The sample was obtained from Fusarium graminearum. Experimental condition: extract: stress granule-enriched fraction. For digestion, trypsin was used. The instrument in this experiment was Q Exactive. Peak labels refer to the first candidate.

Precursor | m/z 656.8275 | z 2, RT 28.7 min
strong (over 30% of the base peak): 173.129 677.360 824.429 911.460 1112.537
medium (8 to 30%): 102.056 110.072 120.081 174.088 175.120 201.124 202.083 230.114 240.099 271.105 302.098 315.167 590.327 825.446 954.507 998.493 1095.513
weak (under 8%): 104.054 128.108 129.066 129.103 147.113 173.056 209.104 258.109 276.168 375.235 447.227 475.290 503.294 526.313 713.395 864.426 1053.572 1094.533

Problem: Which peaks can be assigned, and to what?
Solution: Imm-F at 120.081 | a2 at 173.129 | int. NS-CO at 174.088 | y1 at 175.120 | b2 at 201.124 | int. NS at 202.083 | y2 at 276.168 | b3 at 315.167 | y3 at 375.235 | y8-H2O++ at 447.227 | y4 at 503.294 | y5 at 590.327 | y6 at 677.360 | y7 at 824.429 | y8 at 911.460 | y9 at 998.493 | y10-H2O at 1094.533 | y10-NH3 at 1095.513 | y10 at 1112.537

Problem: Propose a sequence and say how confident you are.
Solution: SINSSFSSQVTR 99%

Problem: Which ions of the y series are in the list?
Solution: y1, y2, y3, y4, y5, y6, y7, y8, y9 and y10.

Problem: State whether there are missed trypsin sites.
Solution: It has none.